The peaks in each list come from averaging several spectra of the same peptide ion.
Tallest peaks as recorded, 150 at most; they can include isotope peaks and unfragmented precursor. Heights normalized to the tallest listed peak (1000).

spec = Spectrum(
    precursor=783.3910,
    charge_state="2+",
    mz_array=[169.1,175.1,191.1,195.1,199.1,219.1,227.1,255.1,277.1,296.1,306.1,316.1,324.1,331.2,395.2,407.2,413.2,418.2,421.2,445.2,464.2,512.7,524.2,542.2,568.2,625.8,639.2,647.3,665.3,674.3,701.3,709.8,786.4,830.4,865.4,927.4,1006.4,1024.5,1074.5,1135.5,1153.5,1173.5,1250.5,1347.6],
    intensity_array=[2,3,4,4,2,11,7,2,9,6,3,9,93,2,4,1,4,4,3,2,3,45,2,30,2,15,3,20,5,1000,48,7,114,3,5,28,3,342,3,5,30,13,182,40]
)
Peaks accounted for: 175.1 -> y1 | 331.2 -> y3 | 418.2 -> y4 | 701.3 -> y6 | 927.4 -> y8 | 1024.5 -> y9 | 512.7 -> y9++ | 1153.5 -> y10 | 1250.5 -> y11 | 1347.6 -> y12 | 674.3 -> y12++ | 542.2 -> b5 | 865.4 -> b8
Peptide call: FAPPEPPEPWSGVR
Chance of being right: 0.90
Other possibilities: -
Calculated mass: 1564.7674 Da; Bonds covered: 9 of 13; Protein: Pyrethroid hydrolase Ces2e (Ces2e, G3V7J5)

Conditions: The material is from Rattus norvegicus. Spectra were acquired by CID fragmentation. Expect fragment mass errors of up to 0.5 m/z.